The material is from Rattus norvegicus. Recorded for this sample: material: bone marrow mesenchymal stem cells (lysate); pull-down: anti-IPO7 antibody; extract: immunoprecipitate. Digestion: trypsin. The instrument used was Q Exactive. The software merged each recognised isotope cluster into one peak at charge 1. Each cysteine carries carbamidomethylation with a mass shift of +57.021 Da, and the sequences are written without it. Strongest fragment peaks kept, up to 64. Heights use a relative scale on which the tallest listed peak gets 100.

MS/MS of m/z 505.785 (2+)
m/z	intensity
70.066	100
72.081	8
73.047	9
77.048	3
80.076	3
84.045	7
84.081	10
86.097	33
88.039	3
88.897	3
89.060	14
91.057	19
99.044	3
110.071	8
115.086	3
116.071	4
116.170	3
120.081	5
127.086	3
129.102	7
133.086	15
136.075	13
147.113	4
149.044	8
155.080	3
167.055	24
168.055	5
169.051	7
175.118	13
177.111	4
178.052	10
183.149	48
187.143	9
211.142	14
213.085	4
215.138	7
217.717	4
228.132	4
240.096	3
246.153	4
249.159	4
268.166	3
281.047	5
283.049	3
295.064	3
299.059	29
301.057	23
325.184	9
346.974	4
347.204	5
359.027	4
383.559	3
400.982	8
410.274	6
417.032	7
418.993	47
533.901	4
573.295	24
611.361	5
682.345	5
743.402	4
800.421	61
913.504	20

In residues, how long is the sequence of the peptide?
Number of residues: 10.

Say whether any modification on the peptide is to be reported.
Modifications to report: none.

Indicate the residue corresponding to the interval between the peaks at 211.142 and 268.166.
That is a gap of 57.024, so it matches glycine (G) (residue mass 57.021).

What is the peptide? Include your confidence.
PLGGLPETAR - 99%

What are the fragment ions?
y1 = 175.118 | y2 = 246.153 | y3 = 347.204 | y5 = 573.295 | y7 = 743.402 | y8 = 800.421 | y9 = 913.504 | b2 = 211.142 | b3 = 268.166 | b4 = 325.184 | a2 = 183.149 | int(LGG) = 228.132 | imm(P) = 70.066 | imm(E-H2O) = 84.045 | imm(L/I) = 86.097

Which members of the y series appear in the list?
y1, y2, y3, y5, y7, y8 and y9.

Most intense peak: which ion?
The peak at m/z 70.066 is imm(P): the immonium ion of proline.

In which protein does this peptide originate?
Dystonin (Dst, A0A8I5ZQD4), residues 6607 to 6616; number of other genes with the same peptide: 1.